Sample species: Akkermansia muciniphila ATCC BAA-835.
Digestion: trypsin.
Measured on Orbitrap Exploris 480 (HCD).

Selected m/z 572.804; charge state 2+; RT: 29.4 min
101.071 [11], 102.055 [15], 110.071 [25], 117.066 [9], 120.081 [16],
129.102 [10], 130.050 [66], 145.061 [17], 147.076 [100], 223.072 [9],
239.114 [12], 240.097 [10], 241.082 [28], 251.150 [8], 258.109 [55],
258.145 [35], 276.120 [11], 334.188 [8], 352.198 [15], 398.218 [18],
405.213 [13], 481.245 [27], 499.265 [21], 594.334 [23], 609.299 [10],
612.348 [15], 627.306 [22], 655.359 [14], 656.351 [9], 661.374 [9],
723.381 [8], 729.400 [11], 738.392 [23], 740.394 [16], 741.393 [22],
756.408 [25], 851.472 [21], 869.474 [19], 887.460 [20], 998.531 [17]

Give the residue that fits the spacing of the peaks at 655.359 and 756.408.
The observed gap, 101.049, agrees with the residue mass of threonine (T), 101.048.

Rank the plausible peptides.
SGLFIHTIEQ
Reliability: 0.99
Other candidates: none found

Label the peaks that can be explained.
y1 at 147.08 | y1-NH3 at 130.05 | y2-H2O at 258.11 | b3 at 258.15 | b7 at 756.41 | imm. H at 110.07 | b7-H2O at 738.39 | y5 at 627.31 | int(FIHT) at 499.27 | b8-H2O at 851.47 | y7 at 887.46 | int(FIH) at 398.22 | b2 at 145.06 | b9 at 998.53 | y6 at 740.39 | imm. F at 120.08 | int(IHT) at 352.20 | imm. E at 102.06 | b6 at 655.36 | b4 at 405.21 | int(HT) at 239.11 | y2 at 276.12 | imm. Q at 101.07 | y5-H2O at 609.30 | a2 at 117.07 | int(IH) at 251.15 | int(IHT-H2O) at 334.19

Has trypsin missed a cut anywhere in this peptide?
None present.

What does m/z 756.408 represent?
The signal at m/z 756.408 corresponds to b7, namely the first 7 residues (SGLFIHT), charge 1+.

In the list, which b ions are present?
b2, b3, b4, b6, b7 and b9.